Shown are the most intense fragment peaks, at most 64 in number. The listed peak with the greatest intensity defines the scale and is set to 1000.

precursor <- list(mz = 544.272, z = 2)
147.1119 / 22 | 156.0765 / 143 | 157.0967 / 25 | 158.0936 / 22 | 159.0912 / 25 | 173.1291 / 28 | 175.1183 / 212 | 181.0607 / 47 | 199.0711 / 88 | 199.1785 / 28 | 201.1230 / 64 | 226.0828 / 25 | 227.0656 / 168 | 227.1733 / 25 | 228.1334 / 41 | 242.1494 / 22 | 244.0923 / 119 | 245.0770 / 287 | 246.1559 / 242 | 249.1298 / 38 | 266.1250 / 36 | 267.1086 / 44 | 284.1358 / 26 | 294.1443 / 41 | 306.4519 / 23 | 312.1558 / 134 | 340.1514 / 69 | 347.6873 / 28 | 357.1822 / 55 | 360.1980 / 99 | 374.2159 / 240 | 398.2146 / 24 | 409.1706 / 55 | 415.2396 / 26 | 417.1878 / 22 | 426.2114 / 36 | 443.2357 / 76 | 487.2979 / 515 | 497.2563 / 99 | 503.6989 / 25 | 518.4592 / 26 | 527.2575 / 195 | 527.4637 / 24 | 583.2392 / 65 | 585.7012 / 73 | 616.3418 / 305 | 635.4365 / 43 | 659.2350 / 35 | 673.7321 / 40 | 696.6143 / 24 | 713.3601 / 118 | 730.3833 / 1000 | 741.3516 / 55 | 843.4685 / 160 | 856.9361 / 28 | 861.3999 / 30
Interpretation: EDINELQAR (confident)
Modified residues: none | Molecular formula: C44H74N14O18 | Theoretical neutral mass: 1086.5306 Da | Matched intensity: 65% | Bonds covered: 7 of 8 | Protein: Dynein heavy chain, cytoplasmic (dhc-1, Q19020) | Measured neutral mass: 1086.529 Da | Order not shown by the fragments: E1-D2
Fragment ions:
* 730.3833 = y6
* 487.2979 = y4
* 616.3418 = y5
* 245.0770 = b2
* 246.1559 = y2
* 374.2159 = y3
* 175.1183 = y1
* 227.0656 = b2-H2O
* 843.4685 = y7
* 244.0923 = int(NE)
* 713.3601 = y6-NH3
* 340.1514 = b3-H2O
* 583.2392 = b5-H2O
* 228.1334 = int(IN)
* 226.0828 = int(NE-H2O)
* 158.0936 = y1-NH3
* 242.1494 = int(LQ)

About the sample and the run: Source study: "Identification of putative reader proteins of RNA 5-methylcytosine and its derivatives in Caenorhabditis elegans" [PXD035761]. The material is from Caenorhabditis elegans. Experimental condition: material: whole worm lysate, RNA bait pulldown; time: gravid adult; medium: NGM plates with E. coli HB101. Enzymatic digestion was performed using trypsin. The measurements were made on Q Exactive. Peaks come from MaxQuant's processed lists, in which most multiply charged fragments are given as 1+.